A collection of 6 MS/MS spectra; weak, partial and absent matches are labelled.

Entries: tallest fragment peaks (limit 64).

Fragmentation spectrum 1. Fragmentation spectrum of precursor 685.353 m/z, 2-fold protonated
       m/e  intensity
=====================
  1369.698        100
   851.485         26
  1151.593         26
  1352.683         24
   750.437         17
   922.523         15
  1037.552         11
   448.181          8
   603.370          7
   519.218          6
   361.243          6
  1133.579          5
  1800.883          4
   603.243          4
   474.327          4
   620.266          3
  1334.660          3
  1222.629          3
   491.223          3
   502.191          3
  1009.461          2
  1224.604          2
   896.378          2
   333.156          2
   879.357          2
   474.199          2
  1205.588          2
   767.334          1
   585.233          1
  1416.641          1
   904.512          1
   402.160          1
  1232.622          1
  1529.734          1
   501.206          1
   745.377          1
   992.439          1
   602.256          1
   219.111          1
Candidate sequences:
  FANDATFEIK[hydroxyisobutyryl]K 0.90
Protein match: Pyruvate dehydrogenase E1 component subunit alpha, somatic form, mitochondrial (Pdha1, P35486); Location: 30-40; Protein's organism: Mus musculus; Residues whose order the peaks leave open: K10-K11
Peaks accounted for:
* 219.111 = b2
* 333.156 = b3
* 361.243 = y2
* 402.160 = internal NDAT
* 448.181 = b4
* 474.327 = y3
* 491.223 = a5
* 501.206 = b5-H2O
* 502.191 = b5-NH3
* 519.218 = b5
* 602.256 = b6-H2O
* 603.243 = b6-NH3
* 603.370 = y4
* 620.266 = b6
* 750.437 = y5
* 767.334 = b7
* 851.485 = y6
* 879.357 = b8-NH3
* 896.378 = b8
* 904.512 = y7-H2O
* 922.523 = y7
* 992.439 = b9-NH3
* 1009.461 = b9
* 1037.552 = y8
* 1133.579 = y9-H2O
* 1151.593 = y9
* 1205.588 = b10-H2O
* 1222.629 = y10
* 1369.698 = precursor

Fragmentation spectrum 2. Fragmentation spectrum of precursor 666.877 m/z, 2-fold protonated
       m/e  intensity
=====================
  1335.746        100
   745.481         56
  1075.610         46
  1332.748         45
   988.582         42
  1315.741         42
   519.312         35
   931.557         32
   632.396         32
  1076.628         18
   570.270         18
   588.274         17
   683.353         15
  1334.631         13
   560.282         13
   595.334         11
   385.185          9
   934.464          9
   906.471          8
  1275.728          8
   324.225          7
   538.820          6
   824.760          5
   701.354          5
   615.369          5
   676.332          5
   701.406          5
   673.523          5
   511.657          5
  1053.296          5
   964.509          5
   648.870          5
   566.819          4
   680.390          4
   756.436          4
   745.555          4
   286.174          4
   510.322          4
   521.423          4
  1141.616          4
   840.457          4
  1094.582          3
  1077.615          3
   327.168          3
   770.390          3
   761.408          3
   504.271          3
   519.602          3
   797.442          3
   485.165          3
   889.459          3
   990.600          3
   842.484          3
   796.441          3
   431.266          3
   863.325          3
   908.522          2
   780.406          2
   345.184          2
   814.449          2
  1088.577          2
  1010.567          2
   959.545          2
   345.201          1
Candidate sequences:
  GSLSGWILSK[hydroxyisobutyryl]AK 0.60
  GSLSGWILSKAK[hydroxyisobutyryl] 0.30
Positional isomers that this scan does not fully resolve.
Protein match: Calnexin (Canx, P35564); Location: 79-90; Protein's organism: Mus musculus
Peaks accounted for (best match):
* 286.174 = internal K[hydroxyisobutyryl]A
* 327.168 = b4-H2O
* 519.312 = y4
* 560.282 = a6
* 570.270 = b6-H2O
* 588.274 = b6
* 615.369 = y5-NH3
* 632.396 = y5
* 683.353 = b7-H2O
* 701.354 = b7
* 745.481 = y6
* 796.441 = b8-H2O
* 814.449 = b8
* 931.557 = y7
* 988.582 = y8
* 1075.610 = y9
* 1275.728 = y11
* 1332.748 = precursor

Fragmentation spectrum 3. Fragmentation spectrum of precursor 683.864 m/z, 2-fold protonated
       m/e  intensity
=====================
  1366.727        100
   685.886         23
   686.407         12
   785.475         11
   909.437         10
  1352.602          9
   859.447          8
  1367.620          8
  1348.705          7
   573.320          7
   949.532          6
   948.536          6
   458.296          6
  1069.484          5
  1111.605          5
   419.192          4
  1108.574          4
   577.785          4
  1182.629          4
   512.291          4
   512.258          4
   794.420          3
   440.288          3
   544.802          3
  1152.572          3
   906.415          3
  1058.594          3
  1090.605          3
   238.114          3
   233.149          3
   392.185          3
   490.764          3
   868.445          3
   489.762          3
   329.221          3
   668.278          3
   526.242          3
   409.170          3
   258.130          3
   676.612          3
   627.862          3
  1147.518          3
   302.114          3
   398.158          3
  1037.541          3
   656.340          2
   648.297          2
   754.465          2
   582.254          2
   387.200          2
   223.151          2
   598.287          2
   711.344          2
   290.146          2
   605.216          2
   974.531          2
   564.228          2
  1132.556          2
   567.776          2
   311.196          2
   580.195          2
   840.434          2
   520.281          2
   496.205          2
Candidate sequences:
  PSAYYVLDPKK[hydroxyisobutyryl] 0.45
  PSAYYVLDPK[hydroxyisobutyryl]K 0.40
Positional isomers that this scan does not fully resolve.
Peaks accounted for (best match):
* 233.149 = y1
* 419.192 = b4
* 440.288 = y3-H2O
* 458.296 = y3
* 573.320 = y4
* 582.254 = b5
* 686.407 = y5
* 785.475 = y6
* 909.437 = b8
* 948.536 = y7
* 949.532 = y7 isotope
* 1111.605 = y8
* 1182.629 = y9
* 1366.727 = precursor

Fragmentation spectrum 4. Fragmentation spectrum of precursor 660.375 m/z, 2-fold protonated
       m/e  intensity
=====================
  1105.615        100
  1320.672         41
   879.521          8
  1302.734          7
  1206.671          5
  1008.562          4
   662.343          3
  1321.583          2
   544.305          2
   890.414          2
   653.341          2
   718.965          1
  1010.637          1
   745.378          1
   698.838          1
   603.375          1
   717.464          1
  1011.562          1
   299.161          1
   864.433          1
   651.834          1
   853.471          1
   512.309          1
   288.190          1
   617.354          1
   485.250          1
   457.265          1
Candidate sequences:
  LTPEYLELK[hydroxyisobutyryl]K 0.45
  LTPEYLELKK[hydroxyisobutyryl] 0.45
Positional isomers that this scan does not fully resolve.
Protein match: Erlin-1 (Erlin1, Q91X78); Location: 278-287; Protein's organism: Mus musculus
Peaks accounted for (best match):
* 457.265 = internal ELK[hydroxyisobutyryl]
* 544.305 = y8-H2O^2
* 603.375 = y4
* 745.378 = internal PEYLEL
* 879.521 = y6
* 1008.562 = y7
* 1105.615 = y8
* 1206.671 = y9

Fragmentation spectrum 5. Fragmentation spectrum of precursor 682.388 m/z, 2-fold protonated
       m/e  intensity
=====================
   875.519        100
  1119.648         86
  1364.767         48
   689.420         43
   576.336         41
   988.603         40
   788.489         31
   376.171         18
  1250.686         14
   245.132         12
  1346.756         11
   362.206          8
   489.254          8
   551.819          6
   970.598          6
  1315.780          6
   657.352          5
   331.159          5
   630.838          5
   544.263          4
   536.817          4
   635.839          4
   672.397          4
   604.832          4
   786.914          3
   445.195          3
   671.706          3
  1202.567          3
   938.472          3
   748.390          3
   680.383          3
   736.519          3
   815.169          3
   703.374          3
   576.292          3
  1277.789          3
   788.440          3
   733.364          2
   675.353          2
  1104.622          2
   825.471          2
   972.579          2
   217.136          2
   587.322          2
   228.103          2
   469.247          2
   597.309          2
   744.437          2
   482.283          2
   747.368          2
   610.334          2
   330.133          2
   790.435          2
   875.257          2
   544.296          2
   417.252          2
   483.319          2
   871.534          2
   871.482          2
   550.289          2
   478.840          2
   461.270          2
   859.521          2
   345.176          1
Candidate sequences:
  IMMLSVLK[hydroxyisobutyryl]NTK 0.90
Protein match: UDP-glucose:glycoprotein glucosyltransferase 1 (Uggt1, Q6P5E4); Location: 1273-1283; Protein's organism: Mus musculus; Residues whose order the peaks leave open: N9-K11
Peaks accounted for:
* 217.136 = a2
* 245.132 = b2
* 345.176 = y3-NH3
* 362.206 = y3
* 376.171 = b3
* 489.254 = b4
* 551.819 = y9-NH3^2
* 576.292 = b5
* 576.336 = y4
* 657.352 = b6-H2O
* 672.397 = y5-NH3
* 675.353 = b6
* 689.420 = y5
* 788.440 = b7
* 788.489 = y6
* 875.519 = y7
* 970.598 = y8-H2O
* 988.603 = y8
* 1119.648 = y9
* 1250.686 = y10

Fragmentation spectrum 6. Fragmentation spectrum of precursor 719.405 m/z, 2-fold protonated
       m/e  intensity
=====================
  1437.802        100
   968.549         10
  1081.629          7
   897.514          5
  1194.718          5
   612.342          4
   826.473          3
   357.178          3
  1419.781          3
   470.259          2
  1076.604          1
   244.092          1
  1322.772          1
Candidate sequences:
  DQLLAAK[hydroxyisobutyryl]HIQSK 0.90
Protein match: Spectrin alpha chain, non-erythrocytic 1 (Sptan1, P16546); Location: 2041-2052; Protein's organism: Mus musculus; Residues whose order the peaks leave open: H8-I9, Q10-K12
Peaks accounted for:
* 244.092 = b2
* 357.178 = b3
* 470.259 = b4
* 612.342 = b6
* 826.473 = b7
* 897.514 = y7
* 968.549 = y8
* 1076.604 = b9
* 1081.629 = y9
* 1194.718 = y10
* 1322.772 = y11
* 1437.802 = precursor

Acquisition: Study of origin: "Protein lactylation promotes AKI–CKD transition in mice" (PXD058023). Sample: Mus musculus. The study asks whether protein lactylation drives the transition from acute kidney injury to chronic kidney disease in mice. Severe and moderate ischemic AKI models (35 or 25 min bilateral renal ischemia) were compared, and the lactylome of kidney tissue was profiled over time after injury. Digest: trypsin. MS used: timsTOF Pro. Note that fragments of known charge are reported as if singly charged.